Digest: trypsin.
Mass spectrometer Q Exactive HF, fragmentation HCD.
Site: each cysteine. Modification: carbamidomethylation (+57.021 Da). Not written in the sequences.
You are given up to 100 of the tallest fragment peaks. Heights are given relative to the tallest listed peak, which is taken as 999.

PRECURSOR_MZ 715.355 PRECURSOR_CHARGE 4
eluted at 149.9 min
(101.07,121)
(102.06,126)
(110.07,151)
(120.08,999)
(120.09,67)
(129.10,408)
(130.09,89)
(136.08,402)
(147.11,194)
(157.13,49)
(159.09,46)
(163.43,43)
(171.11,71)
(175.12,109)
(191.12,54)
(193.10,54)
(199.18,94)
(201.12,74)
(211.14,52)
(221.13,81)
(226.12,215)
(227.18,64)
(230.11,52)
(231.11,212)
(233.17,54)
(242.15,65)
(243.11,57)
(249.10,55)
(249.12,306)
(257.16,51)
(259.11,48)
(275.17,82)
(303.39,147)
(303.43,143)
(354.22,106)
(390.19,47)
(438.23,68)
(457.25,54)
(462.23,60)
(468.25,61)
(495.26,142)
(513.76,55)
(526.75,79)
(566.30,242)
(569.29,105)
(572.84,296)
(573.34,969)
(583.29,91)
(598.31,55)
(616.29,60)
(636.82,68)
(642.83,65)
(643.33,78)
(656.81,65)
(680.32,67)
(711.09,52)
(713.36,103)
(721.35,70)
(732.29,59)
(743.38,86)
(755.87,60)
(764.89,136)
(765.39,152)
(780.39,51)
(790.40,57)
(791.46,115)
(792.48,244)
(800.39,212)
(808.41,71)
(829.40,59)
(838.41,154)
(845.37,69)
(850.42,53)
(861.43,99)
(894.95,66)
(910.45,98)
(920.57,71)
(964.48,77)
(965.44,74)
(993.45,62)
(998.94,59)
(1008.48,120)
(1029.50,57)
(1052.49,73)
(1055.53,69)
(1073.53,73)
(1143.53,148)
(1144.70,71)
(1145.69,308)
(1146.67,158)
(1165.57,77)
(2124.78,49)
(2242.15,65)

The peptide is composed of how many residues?
26 residues long.

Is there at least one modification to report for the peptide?
Negative.

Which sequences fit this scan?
{"EFGGGHIKDELFGTVKDDLSFAGYQK": "almost certain, 99%"}

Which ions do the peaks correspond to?
immonium F (120.08); y1-H2O (129.10); immonium Y (136.08); a2 (249.12); y5 (566.30); y7 (800.39); y1 (147.11); y15++ (838.41); y14++ isotope (765.39); immonium H (110.07); y10 (1143.53); y4 (495.26); y14++ (764.89); a1 (102.06); immonium Q (101.07); y18-NH3++ (1008.48); y6 (713.36); y24+++ (861.43); y25+++ (910.45); b11-H2O++ (583.29); y1-NH3 (130.09); y2 (275.17); b10-H2O++ (526.75); b18-H2O++ (964.48); b11-H2O (1165.57); internal TV (201.12); b10-H2O (1052.49); b20++ (1073.53); b8-H2O (808.41); y3 (438.23); b7-H2O (680.32); y16++ (894.95); b12-H2O++ (656.81); b9-H2O++ (462.23); y14-H2O++ (755.87); y15-H2O++ (829.40); y8++ (457.25); precursor-NH3++++ (711.09); y2-H2O (257.16); b2-H2O (259.11)

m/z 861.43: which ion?
m/z 861.43: y24+++, the last 24 residues (GGGHIKDELFGTVKDDLSFAGYQK), charge 3+.

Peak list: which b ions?
b20.